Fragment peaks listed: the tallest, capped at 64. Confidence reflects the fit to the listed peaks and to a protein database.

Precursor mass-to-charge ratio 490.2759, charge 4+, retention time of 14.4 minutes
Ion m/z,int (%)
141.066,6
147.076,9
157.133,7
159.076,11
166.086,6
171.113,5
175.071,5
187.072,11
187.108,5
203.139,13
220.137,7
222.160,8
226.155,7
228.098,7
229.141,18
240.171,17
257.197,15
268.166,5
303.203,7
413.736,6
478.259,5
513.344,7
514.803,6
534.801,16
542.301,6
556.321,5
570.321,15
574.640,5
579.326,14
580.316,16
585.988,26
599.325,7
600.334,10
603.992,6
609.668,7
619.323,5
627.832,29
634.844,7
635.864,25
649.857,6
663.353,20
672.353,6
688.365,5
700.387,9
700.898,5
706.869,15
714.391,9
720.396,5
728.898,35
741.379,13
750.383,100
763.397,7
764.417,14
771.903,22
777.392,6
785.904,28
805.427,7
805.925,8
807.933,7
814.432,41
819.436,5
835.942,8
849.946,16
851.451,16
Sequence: KKSSAGELERAKRQADAL
Match confidence: firm
Also possible: none
Backbone bonds with an ion: 9 of 17; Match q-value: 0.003; From protein: OmpA-like domain-containing protein (NITMOv2_2507, A0A0K2GD97); Residues: 36-53; Neutral mass: 1957.074 Da; Residues whose order the peaks leave open: L8-E9, R10-D16
Matched peaks:
mz,ion
203.139,y_2
240.171,b_2-NH3
257.197,b_2
514.803,y_9^2
585.988,b_16^3
609.668,b_17^3
635.864,y_11^2
688.365,b_7
700.387,y_12^2
728.898,y_13^2
764.417,y_14^2
807.933,y_15^2
851.451,y_16^2

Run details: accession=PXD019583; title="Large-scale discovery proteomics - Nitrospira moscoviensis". Origin (species): Nitrospira moscoviensis. Proteins were subjected to digestion with chymotrypsin. Data were collected on Q Exactive.